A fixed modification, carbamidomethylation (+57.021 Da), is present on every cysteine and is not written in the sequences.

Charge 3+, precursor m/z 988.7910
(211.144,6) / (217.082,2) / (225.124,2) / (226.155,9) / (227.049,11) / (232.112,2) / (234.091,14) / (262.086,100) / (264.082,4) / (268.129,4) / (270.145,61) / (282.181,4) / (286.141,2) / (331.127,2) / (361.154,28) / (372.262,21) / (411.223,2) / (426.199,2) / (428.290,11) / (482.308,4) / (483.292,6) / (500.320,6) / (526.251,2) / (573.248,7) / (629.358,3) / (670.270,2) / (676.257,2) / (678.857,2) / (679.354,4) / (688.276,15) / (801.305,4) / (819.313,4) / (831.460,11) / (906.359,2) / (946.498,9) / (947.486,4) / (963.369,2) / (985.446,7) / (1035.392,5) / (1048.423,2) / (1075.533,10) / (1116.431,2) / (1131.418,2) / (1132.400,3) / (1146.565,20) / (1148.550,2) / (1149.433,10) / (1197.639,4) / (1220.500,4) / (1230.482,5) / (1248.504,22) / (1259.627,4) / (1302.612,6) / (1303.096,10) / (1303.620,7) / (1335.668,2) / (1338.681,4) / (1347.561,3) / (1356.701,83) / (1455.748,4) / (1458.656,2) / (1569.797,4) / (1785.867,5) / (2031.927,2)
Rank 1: TCVPSTSAEDMSENVPIAEDTTEQPKK (almost certain, 99%)
PTMs: only the fixed ones
Calculated monoisotopic mass: 2963.3376 Da
Precursor mass error: +4.6 ppm
Share of listed intensity explained: 67%
Protein's organism: Homo sapiens
Order not shown by the fragments: T1-C2, P4-E9, S12-E13, P25-K27
Labelled peaks:
ion	m/z
y3	372.262
y4	500.320
y5	629.358
y7	831.460
y8	946.498
y9	1075.533
y10	1146.565
y11	1259.627
y12	1356.701
y12++	678.857
y13	1455.748
y14	1569.797
y16	1785.867
y18	2031.927
y24++	1302.612
b2	262.086
b3	361.154
b10	1048.423
y4-H2O	482.308
y4-NH3	483.292
y12-H2O	1338.681
b12-H2O	1248.504
a2	234.091
int PI	211.144
int SE	217.082
int PK	226.155
int PST-H2O	268.129
int PIA	282.181
int PST	286.141
int SEN	331.127
int PIAE	411.223
int PIAED	526.251
int PSTSAE	573.248

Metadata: Sample organism: Homo sapiens. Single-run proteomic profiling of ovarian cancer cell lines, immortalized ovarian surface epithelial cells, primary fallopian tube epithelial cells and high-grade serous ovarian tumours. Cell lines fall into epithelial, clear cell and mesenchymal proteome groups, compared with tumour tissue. Recorded for this sample: material: cell line; strain: CAOV3. The peptides result from digestion with trypsin. Fragmented by HCD.